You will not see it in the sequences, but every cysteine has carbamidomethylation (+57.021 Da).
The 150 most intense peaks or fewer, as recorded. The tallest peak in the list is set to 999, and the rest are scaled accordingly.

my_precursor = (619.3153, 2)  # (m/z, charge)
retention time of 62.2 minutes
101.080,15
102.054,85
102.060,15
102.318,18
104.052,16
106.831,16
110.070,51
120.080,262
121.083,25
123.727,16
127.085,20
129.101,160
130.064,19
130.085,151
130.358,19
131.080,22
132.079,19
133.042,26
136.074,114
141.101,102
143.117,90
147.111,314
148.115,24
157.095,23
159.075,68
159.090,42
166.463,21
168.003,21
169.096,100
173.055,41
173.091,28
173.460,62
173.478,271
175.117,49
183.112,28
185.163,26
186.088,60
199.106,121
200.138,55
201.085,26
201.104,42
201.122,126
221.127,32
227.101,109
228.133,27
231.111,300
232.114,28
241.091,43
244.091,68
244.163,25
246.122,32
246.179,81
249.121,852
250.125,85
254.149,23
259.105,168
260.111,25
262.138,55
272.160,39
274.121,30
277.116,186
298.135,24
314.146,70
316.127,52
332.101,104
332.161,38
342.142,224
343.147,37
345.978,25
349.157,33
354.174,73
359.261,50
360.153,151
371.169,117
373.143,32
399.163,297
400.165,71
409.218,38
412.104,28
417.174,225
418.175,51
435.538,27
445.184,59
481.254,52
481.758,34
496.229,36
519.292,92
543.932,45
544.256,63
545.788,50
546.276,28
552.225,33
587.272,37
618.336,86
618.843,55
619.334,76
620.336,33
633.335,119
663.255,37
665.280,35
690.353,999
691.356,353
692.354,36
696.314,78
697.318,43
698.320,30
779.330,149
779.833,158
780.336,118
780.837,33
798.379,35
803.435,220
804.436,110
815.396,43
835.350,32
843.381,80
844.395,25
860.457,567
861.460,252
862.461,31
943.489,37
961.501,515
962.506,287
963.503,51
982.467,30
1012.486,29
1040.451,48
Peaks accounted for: a1 (102.054); imm F (120.080); imm F isotope (121.083); y1-H2O (129.101); y1-NH3 (130.085); int. TG-CO (131.080); imm C(cam) (133.042); y1 (147.111); y1 isotope (148.115); int. TG (159.075); int. GLG (228.133); int. CL-CO (246.122); y2 (246.179); a2 (249.121); a2 isotope (250.125); int. TGL-H2O (254.149); b2-H2O (259.105); b2-H2O isotope (260.111); int. TGL (272.160); int. CL (274.121); b2 (277.116); int. GNC (332.101); y3 (359.261); b3-H2O (360.153); b4-H2O (417.174); b4-H2O isotope (418.175); int. LGNC (445.184); y9++ (481.254); y9++ isotope (481.758); y4 (519.292); y10-H2O++ (545.788); y10-NH3++ (546.276); b6-H2O (587.272); y5 (633.335); y6 (690.353); y6 isotope (691.356); y6 2nd isotope (692.354); y7 (803.435); y7 isotope (804.436); y8 (860.457); y8 isotope (861.460); y8 2nd isotope (862.461); y9-H2O (943.489); y9 (961.501); y9 isotope (962.506); y9 2nd isotope (963.503)
ID: EFTGLGNCLVK
Probability: 99%
Calculated mass: 1236.6173 Da
Precursor mass error: -1.0 ppm
Cleavages seen: 9 of 10
Observed mass: 1236.616 Da

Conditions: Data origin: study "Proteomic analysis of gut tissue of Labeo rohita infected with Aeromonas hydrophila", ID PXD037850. The sample was sourced from Labeo rohita. The sample: material: intestine tissue; treatment: vehicle (PBS injection); time: 48 hours post infection. Digestion protease: trypsin. Run on Orbitrap Fusion, fragmented with HCD.